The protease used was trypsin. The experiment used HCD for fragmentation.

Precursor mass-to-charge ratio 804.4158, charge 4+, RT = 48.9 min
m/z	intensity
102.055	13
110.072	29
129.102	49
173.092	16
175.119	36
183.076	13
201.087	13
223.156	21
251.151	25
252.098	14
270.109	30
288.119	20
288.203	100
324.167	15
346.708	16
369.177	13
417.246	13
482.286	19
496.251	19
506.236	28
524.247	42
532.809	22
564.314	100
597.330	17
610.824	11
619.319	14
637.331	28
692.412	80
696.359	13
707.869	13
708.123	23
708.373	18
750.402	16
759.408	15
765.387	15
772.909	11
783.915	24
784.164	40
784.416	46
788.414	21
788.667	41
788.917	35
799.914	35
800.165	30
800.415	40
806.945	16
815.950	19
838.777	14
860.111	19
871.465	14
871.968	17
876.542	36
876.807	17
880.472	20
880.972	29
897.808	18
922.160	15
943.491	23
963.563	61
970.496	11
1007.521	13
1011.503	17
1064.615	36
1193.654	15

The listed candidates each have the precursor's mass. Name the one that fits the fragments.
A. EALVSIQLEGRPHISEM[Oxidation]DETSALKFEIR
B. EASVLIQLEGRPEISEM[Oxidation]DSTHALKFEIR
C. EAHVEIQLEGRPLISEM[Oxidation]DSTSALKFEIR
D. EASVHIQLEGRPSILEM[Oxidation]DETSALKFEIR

Chosen: D (EASVHIQLEGRPSILEM[Oxidation]DETSALKFEIR).

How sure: high, 99%
Peak identities:
ion	m/z
a1+	102.055
immonium H	110.072
a2+	173.092
y1+	175.119
b2-H2O+	183.076
b2+	201.087
int HI-CO	223.156
int HI	251.151
b3-H2O+	270.109
b3+	288.119
y2+	288.203
int SVH	324.167
y5++	346.708
b4-H2O+	369.177
y3+	417.246
y8++	482.286
a5+	496.251
b5-H2O+	506.236
b5+	524.247
y9++	532.809
y4+	564.314
y10++	597.330
b11++	610.824
b6-H2O+	619.319
b6+	637.331
y5+	692.412
b14-H2O++	750.402
b14++	759.408
b7+	765.387
precursor-CH4SO++++	788.414
precursor-CH4SO++++ isotope	788.667
precursor-CH4SO++++ 2nd isotope	788.917
precursor-H2O++++	799.914
precursor-NH3++++	800.165
precursor-NH3++++ isotope	800.415
b15-H2O++	806.945
b15++	815.950
y22+++	860.111
b16-H2O++	871.465
b16-H2O++ isotope	871.968
b16++	880.472
b16++ isotope	880.972
y23+++	897.808
y24+++	943.491
y8+	963.563
b9+	1007.521
b18++	1011.503
y9+	1064.615
y10+	1193.654